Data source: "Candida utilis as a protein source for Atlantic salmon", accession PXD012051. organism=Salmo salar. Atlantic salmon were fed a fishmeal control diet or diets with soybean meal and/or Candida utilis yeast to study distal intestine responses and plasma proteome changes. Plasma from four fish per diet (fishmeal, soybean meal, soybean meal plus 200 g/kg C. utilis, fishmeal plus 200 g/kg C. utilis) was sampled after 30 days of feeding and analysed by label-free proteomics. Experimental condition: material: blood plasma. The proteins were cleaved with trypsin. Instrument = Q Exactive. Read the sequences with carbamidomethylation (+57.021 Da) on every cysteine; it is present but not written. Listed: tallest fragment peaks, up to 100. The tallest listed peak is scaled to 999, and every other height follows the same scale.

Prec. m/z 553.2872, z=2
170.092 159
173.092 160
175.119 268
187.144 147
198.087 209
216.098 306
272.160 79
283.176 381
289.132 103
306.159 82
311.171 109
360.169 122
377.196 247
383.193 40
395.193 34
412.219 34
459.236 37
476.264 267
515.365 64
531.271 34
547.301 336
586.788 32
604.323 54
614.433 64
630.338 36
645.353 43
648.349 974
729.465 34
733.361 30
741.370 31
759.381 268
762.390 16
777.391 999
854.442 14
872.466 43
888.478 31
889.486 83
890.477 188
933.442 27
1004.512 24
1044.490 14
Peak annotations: 175.119 y1 | 306.159 y2 | 377.196 y3 | 476.264 y4 | 547.301 y5 | 648.349 y6 | 777.391 y7 | 890.477 y8 | 216.098 b3 | 289.132 y2-NH3 | 360.169 y3-NH3 | 459.236 y4-NH3 | 630.338 y6-H2O | 759.381 y7-H2O | 872.466 y8-H2O | 198.087 b3-H2O | 311.171 b4-H2O | 173.092 int TA | 272.160 int GTL
Interpretation: GGTLETAVAMR 0.99
Modifications: none
Chemical formula: C45H80N14O16S
Error: +0.1 ppm
Matched intensity: 78%
Bond coverage: 8 of 10
Measured neutral mass: 1104.560 Da
Residues the ladder does not order: G1-T3
Probable co-eluting peptide: VVTAVEGDCDVVLRK/3 at m/z 553.96, with 515.365 y4 | 614.433 y5 | 729.465 y6 | 889.486 y7 | 1004.512 y8